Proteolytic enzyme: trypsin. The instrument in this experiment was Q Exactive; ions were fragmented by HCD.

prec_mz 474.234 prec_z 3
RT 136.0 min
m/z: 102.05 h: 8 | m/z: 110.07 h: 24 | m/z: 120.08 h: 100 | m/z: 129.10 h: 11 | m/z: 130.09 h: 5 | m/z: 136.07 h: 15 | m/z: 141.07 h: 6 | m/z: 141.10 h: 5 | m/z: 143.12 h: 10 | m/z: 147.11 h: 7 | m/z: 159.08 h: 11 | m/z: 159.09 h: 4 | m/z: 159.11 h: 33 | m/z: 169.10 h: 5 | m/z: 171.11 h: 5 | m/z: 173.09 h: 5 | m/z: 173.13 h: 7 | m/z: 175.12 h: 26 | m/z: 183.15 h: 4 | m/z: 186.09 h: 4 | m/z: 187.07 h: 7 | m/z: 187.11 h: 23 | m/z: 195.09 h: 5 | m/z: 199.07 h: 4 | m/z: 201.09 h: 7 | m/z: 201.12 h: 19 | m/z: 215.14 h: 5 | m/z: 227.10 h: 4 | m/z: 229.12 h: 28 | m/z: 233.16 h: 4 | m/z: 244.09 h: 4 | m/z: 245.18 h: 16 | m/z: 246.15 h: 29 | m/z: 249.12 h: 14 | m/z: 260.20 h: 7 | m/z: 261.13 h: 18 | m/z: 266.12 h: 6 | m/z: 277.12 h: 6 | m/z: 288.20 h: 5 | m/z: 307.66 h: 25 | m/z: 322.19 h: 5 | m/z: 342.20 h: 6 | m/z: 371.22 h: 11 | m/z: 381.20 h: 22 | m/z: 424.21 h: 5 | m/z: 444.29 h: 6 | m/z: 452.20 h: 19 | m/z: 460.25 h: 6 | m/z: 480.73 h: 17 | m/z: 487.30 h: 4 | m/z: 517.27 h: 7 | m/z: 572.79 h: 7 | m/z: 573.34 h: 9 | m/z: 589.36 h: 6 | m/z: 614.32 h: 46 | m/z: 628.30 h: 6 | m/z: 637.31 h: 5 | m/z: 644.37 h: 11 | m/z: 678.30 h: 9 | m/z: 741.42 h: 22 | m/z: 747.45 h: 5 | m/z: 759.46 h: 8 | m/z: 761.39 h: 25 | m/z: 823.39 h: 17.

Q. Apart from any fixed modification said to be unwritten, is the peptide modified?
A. Negative.

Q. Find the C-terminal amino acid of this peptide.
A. R, that is, arginine.

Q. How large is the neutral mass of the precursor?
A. In daltons, 1419.680, from (m/z − 1.00728) × 3.

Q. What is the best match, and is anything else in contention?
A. FEALHGYELDAR - 98%

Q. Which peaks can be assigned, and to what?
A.
175.12  y1
246.15  y2
823.39  y7
480.73  y8++
572.79  y10++
637.31  y11++
277.12  b2
628.30  y11-H2O++
249.12  a2
322.19  ALH internal
102.05  imm E
110.07  imm H
120.08  imm F
136.07  imm Y

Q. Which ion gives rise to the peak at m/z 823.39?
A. Assignment for m/z 823.39: y7, i.e. the last 7 residues (GYELDAR), charge 1+.

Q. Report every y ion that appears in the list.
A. y1, y2, y7, y8, y10 and y11.

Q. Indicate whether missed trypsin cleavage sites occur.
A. There are none.